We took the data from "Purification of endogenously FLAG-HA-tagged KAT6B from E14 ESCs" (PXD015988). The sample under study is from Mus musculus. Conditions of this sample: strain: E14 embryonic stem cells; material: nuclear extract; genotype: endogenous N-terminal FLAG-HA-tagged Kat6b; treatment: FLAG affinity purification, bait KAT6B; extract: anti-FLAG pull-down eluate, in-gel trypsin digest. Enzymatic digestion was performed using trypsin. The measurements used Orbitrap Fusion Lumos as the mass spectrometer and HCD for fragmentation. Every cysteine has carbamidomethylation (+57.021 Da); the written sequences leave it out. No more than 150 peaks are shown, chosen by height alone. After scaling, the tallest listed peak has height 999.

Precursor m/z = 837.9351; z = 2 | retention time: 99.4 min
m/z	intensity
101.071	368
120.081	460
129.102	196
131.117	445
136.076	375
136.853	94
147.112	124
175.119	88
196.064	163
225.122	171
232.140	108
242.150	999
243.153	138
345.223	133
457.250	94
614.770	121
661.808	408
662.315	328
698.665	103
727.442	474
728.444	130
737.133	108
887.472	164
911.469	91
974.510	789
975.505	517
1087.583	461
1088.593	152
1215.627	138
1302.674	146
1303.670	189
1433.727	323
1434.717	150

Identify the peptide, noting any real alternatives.
LQMSQLSCPITALGR - very high, 99%

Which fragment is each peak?
101.071 Imm-Q, 175.119 y1, 225.122 b2-17, 232.140 y2, 242.150 b2, 243.153 b2 M+1, 345.223 y3, 727.442 y7, 728.444 y7 M+1, 887.472 y8, 974.510 y9, 975.505 y9 M+1, 1087.583 y10, 1088.593 y10 M+1, 1302.674 y12, 1303.670 y12 M+1, 1433.727 y13

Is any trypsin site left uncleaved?
No.

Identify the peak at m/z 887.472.
You are looking at y8 at m/z 887.472, which corresponds to the last 8 residues (CPITALGR), charge 1+.

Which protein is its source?
DEAH (Asp-Glu-Ala-His) box polypeptide 37 (Dhx37, Q6NZL1), residues 752 to 766.